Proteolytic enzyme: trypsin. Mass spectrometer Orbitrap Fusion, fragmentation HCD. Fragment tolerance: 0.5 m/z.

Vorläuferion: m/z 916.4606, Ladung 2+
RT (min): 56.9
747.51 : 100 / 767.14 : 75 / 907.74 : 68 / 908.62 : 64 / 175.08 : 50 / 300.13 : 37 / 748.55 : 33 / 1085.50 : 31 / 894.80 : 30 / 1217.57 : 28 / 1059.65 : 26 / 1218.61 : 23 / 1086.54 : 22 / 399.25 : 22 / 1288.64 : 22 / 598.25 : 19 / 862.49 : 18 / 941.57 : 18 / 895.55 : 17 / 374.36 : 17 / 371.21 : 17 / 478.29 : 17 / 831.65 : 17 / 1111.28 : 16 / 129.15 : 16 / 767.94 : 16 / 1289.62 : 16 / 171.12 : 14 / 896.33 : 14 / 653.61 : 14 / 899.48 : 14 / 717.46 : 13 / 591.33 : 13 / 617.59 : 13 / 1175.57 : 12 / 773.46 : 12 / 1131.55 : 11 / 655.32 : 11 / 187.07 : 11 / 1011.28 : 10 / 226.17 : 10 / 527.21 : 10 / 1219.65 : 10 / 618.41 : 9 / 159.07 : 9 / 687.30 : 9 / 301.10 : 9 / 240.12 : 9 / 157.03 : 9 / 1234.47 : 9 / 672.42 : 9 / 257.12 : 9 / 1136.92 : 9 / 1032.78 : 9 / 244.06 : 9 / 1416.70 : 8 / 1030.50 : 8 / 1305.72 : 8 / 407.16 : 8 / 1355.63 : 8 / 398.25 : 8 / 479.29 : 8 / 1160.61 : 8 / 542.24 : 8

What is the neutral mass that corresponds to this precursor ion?
By the relation M = (m/z − 1.00728) × 2, M is 1830.907 Da.

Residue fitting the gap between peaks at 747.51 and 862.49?
Spacing 114.98 -> aspartate (D), residue mass 115.03.

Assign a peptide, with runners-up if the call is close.
LGEVQAGWEDLRATMR
Match probability: 99%

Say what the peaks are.
y1: 175.08
y3: 407.16
y4: 478.29
y6: 747.51
y7: 862.49
y10: 1234.47
y11: 1305.72
y11 2+: 653.61
y12 2+: 717.46
y13 2+: 767.14
y14 2+: 831.65
b2: 171.12
b3: 300.13
b4: 399.25
b5: 527.21
b6: 598.25
b7: 655.32
b10: 1085.50
y1-H2O: 157.03
y9-NH3: 1160.61
y10-NH3: 1217.57
y11-NH3: 1288.64
y12-NH3: 1416.70
a4: 371.21
parent-H2O 2+: 907.74
Imm-W: 159.07
y6 isotope: 748.55
b10 isotope: 1086.54
y10-NH3 isotope: 1218.61
y11-NH3 isotope: 1289.62

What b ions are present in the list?
b2, b3, b4, b5, b6, b7 and b10.